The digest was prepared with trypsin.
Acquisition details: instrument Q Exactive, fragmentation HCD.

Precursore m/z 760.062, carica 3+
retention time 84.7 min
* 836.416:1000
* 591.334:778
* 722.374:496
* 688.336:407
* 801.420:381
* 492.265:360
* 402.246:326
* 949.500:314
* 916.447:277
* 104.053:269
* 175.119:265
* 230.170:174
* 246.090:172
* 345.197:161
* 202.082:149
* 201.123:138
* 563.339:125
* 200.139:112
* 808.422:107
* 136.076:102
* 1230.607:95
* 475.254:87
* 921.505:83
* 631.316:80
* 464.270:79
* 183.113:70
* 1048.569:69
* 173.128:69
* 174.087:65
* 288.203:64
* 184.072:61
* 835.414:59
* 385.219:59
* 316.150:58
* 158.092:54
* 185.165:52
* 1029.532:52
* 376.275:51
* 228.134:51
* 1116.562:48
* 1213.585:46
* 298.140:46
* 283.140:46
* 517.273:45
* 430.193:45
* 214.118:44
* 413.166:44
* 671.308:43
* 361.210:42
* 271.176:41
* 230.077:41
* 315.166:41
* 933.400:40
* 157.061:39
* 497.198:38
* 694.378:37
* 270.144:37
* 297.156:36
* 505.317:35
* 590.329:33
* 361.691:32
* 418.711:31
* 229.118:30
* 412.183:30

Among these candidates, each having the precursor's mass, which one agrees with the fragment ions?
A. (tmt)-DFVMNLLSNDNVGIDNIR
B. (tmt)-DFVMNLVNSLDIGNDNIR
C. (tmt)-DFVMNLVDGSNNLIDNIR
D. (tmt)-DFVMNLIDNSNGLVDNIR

B, peptide (tmt)-DFVMNLVNSLDIGNDNIR. Tally of matched b and y ions: 10 for A, 18 for B, 12 for C and 10 for D.

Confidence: 99%
Identified fragments: 104.053 imm M, 158.092 y1-17, 173.128 int(SL-28), 174.087 int(NS-28), 175.119 y1, 183.113 int(SL-18), 184.072 int(NS-18), 200.139 int(NL-28), 201.123 int(SL), 202.082 int(NS), 214.118 int(VN), 228.134 int(NL), 229.118 int(LD), 230.077 int(ND), 230.170 intact tag, 246.090 int(MN), 271.176 y2-17, 288.203 y2, 297.156 int(NSL-18), 298.140 int(SLD-18), 315.166 int(NSL), 316.150 int(SLD), 345.197 b1, 385.219 y3-17, 402.246 y3, 430.193 int(NSLD), 464.270 a2, 492.265 b2, 517.273 y4, 563.339 a3, 591.334 b3, 631.316 y5, 671.308 y6-17, 688.336 y6, 694.378 a4, 722.374 b4, 801.420 y7, 808.422 a5, 835.414 y15-18(2+), 836.416 b5, 916.447 y8, 921.505 a6, 949.500 b6, 1029.532 y9, 1048.569 b7, 1116.562 y10, 1213.585 y11-17, 1230.607 y11